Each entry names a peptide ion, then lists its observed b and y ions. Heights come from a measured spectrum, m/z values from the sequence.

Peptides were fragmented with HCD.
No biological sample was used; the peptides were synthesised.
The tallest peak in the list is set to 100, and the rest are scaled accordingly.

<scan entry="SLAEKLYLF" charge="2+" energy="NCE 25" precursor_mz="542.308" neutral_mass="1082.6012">
<mz>166.086 201.123 272.160 279.170 401.203 403.226 459.768 498.792 529.298 555.318 642.382 683.413 805.445 812.455 883.492 918.529 996.576</mz>
<intensity>59 57 9 17 4 3 3 3 3 1 10 9 38 19 100 43 1</intensity>
<assignment>"y1" "b2" "b3" "y2" "b4" "b7^2" "b8^2" "y8^2" "b5" "y4" "b6" "y5" "b7" "y6" "y7" "b8" "y8"</assignment>
</scan>

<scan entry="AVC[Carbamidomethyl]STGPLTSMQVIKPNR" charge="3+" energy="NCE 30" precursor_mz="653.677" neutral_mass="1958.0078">
<mz>171.113 175.119 331.143 386.215 514.310 536.800 587.324 627.394 692.392 720.903 726.462 771.427 814.943 854.521 894.958 1072.593 1173.641</mz>
<intensity>32 37 17 63 32 10 17 28 94 100 12 60 76 15 62 44 28</intensity>
<assignment>"b2" "y1" "b3" "y3" "y4" "y9^2" "y10^2" "y5" "y12^2" "y13^2" "y6" "y14^2" "y15^2" "y7" "y16^2" "y9" "y10"</assignment>
</scan>

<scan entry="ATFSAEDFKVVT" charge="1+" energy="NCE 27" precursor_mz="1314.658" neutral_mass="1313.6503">
<mz>173.092 320.160 407.193 446.297 478.230 593.366 607.272 708.393 722.299 837.435 869.368 908.472 995.504 997.463 1096.531 1142.573 1195.599 1243.620</mz>
<intensity>1 1 3 11 3 11 7 5 22 2 19 1 2 19 100 2 75 1</intensity>
<assignment>"b2" "b3" "b4" "y4" "b5" "y5" "b6" "y6" "b7" "y7" "b8" "y8" "y9" "b9" "b10" "y10" "b11" "y11"</assignment>
</scan>